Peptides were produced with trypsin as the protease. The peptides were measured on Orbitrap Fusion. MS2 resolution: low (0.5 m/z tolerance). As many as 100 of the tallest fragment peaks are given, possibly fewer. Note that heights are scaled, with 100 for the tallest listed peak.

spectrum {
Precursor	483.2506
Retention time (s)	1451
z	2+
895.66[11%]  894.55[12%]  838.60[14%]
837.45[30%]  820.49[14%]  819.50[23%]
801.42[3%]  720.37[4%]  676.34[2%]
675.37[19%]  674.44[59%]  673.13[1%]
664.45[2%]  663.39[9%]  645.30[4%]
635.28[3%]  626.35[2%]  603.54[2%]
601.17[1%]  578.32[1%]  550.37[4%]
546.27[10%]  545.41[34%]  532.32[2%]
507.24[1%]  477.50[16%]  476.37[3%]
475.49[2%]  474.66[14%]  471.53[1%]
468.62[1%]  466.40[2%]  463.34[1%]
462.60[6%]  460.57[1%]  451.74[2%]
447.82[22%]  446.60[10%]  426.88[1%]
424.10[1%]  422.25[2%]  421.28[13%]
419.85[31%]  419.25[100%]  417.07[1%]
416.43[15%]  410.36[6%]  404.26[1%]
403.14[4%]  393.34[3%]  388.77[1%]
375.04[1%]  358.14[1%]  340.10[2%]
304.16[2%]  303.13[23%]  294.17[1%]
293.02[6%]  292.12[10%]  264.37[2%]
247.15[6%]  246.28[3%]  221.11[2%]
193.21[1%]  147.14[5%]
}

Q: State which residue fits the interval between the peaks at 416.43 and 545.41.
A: Spacing 128.98 -> glutamate (E), residue mass 129.04.

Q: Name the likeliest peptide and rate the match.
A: AGYEELGVK
Reliability: secure, 99%

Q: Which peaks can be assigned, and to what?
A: 147.14 (y1+), 246.28 (y2+), 303.13 (y3+), 416.43 (y4+), 545.41 (y5+), 674.44 (y6+), 837.45 (y7+), 419.25 (y7++), 894.55 (y8+), 447.82 (y8++), 292.12 (b3+), 421.28 (b4+), 550.37 (b5+), 663.39 (b6+), 720.37 (b7+), 819.50 (b8+), 403.14 (b4-H2O+), 532.32 (b5-H2O+), 645.30 (b6-H2O+), 801.42 (b8-H2O+), 393.34 (a4+), 474.66 (prec-H2O++), 404.26 (b4-H2O+ 13C), 422.25 (b4+ 13C), 546.27 (y5+ 13C), 664.45 (b6+ 13C), 675.37 (y6+ 13C), 838.60 (y7+ 13C)

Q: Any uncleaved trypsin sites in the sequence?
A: Zero missed sites.

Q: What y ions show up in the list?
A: y1, y2, y3, y4, y5, y6, y7 and y8.